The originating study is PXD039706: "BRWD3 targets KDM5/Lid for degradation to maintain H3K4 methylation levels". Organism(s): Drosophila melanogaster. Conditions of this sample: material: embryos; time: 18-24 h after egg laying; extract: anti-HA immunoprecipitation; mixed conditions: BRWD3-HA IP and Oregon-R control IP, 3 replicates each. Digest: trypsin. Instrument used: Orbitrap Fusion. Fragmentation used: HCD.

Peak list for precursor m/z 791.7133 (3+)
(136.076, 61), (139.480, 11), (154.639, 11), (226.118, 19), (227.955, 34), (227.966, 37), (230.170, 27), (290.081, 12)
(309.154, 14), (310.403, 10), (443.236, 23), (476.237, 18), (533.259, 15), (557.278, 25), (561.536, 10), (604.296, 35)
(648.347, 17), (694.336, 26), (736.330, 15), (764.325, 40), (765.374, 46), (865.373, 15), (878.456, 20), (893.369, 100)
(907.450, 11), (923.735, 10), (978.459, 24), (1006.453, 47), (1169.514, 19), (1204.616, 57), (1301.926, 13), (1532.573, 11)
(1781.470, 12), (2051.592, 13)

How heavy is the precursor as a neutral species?
(m/z − 1.00728) × 3 = 2372.118 Da.

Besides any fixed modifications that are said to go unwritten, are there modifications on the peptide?
Yes. Modification entry: a TMT 6/10/11-plex tag on the N-terminus and carbamidomethylation on C5.

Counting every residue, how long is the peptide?
The peptide is 19 residues long.

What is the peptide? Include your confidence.
(tmt)-DMGAC(cam)EIYPQTIAHNPNGR (almost certain, 99%)

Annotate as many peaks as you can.
136.076: immonium Y; 226.118: internal PQ; 230.170: tag ion; 290.081: internal C(cam)E; 443.236: y4; 476.237: b2; 533.259: b3; 557.278: y5; 604.296: b4; 648.347: internal PQTIAH; 694.336: y6; 736.330: a5; 764.325: b5; 765.374: y7; 865.373: a6; 878.456: y8; 893.369: b6; 978.459: a7; 1006.453: b7; 1169.514: b8; 1204.616: y11

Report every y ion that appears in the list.
y4, y5, y6, y7, y8 and y11.